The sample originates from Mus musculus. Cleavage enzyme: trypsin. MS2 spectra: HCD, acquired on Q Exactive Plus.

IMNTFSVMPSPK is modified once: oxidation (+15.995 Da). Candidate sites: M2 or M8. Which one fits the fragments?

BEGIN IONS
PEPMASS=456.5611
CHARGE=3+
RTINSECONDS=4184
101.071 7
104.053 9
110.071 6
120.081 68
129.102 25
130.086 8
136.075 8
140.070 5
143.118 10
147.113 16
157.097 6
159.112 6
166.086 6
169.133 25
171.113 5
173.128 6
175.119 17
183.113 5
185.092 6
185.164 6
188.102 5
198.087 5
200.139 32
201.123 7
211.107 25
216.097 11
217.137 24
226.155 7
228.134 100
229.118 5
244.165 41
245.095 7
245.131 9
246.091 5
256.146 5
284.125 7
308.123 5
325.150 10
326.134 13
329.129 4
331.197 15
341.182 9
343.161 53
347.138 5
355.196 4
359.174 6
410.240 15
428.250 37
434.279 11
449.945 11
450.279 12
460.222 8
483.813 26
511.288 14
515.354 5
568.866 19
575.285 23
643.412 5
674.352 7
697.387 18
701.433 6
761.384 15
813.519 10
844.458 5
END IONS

Agreement with b(2) at 245.131, y(5) at 575.285 and y(7) at 761.384 is found for M8 but not for M2. It is on M8, making the peptide IMNTFSVM[Oxidation]PSPK.

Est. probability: 0.99
Fragment annotation: 120.081 imm. F; 244.165 y(2); 428.250 y(4); 129.102 y(1)-H2O; 217.137 a(2); 575.285 y(5); 697.387 y(7)-CH4SO; 147.113 y(1); 410.240 y(4)-H2O; 331.197 y(3); 761.384 y(7); 511.288 y(5)-CH4SO; 245.131 b(2); 104.053 imm. M; 130.086 y(1)-NH3; 460.222 b(4); 226.155 y(2)-H2O; 674.352 y(6); 359.174 b(3); 157.097 y(3)-H2O 2+; 844.458 y(8)-CH4SO; 347.138 internal MNT; 329.129 internal MNT-H2O